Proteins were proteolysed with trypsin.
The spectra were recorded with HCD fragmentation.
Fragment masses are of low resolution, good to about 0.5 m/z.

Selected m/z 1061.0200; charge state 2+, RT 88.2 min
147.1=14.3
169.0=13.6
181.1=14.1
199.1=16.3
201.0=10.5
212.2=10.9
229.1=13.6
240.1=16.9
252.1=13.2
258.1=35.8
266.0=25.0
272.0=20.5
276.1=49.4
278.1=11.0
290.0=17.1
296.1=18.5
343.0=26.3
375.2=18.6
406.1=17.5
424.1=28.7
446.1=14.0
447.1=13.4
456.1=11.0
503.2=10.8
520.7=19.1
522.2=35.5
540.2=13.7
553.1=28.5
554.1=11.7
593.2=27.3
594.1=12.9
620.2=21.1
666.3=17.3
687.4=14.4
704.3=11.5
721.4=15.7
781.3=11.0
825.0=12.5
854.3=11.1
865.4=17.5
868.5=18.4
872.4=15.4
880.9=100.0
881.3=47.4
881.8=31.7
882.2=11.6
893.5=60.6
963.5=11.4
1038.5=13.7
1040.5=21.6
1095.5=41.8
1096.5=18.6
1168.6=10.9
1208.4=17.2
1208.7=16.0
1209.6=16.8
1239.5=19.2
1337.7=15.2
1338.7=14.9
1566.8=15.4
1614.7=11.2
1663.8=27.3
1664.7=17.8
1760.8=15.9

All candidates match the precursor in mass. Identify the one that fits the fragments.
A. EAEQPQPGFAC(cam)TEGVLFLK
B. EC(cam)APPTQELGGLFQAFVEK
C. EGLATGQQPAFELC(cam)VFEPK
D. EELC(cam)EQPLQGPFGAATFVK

B - EC(cam)APPTQELGGLFQAFVEK. Totals of matched b and y ions: 5 for A, 16 for B, 7 for C and 1 for D.

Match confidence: 0.99
Ions assigned: {"880.9": "y16++", "276.1": "y2", "1095.5": "y10", "258.1": "y2-H2O", "522.2": "y4", "593.2": "y5", "1663.8": "y15", "343.0": "b3-H2O", "272.0": "b2-H2O", "375.2": "y3", "1096.5": "y10 isotope", "868.5": "y7", "1664.7": "y15 isotope", "290.0": "b2", "1208.7": "y11", "1760.8": "y16", "721.4": "y6", "1566.8": "y14", "1337.7": "y12", "1338.7": "y12 isotope", "147.1": "y1", "1038.5": "y9", "594.1": "y5 isotope", "704.3": "y6-NH3", "963.5": "y8-H2O"}